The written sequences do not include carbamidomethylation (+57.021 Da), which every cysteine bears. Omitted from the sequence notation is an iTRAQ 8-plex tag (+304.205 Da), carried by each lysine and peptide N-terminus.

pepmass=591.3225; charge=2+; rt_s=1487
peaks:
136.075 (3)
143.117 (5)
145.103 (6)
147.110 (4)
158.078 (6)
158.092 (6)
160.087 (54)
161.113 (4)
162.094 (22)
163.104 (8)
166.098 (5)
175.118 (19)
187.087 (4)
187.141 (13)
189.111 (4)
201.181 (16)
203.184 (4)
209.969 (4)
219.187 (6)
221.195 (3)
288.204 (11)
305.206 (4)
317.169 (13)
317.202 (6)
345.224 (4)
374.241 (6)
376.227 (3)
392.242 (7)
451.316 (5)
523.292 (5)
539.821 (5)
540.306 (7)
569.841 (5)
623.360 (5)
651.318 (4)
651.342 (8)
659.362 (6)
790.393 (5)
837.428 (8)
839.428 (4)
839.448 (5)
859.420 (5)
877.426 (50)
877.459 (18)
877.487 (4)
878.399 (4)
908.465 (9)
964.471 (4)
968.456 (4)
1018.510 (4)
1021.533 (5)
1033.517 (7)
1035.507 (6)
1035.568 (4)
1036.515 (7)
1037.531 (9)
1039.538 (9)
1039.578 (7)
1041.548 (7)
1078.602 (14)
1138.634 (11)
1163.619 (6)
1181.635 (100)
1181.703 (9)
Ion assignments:
mz,ion
175.118,y(1)
345.224,y(3)
659.362,y(5)
790.393,y(6)
392.242,b(1)
523.292,b(2)
651.342,b(3)
837.428,b(4)
908.465,b(5)
158.092,y(1)-NH3
623.360,a(3)
1181.635,p
ID: SMQWAVR (fairly high)
Monoisotopic mass: 1180.6330 Da
Precursor error: -2.1 ppm
Explained intensity: 29%
Backbone bonds with an ion: 6 of 6
From protein: E3 ubiquitin-protein ligase UBR5 (Ubr5, Q80TP3)
Location: 1707-1713
Species: Mus musculus
Precursor neutral mass: 1180.630 Da

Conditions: Material from Mus musculus was analysed. Conditions of this sample: material: cultured fibroblast cells; time: 24 h treatment; medium: DMEM with 10% fetal bovine serum; mixed in run: normal NIH-3T3 and Ras-transformed NIH-3T3 cells treated with vehicle (DMSO), geldanamycin, PU-H71 or pochoxime A. The protein sample was treated with trypsin for digestion. These spectra were measured on TripleTOF 5600.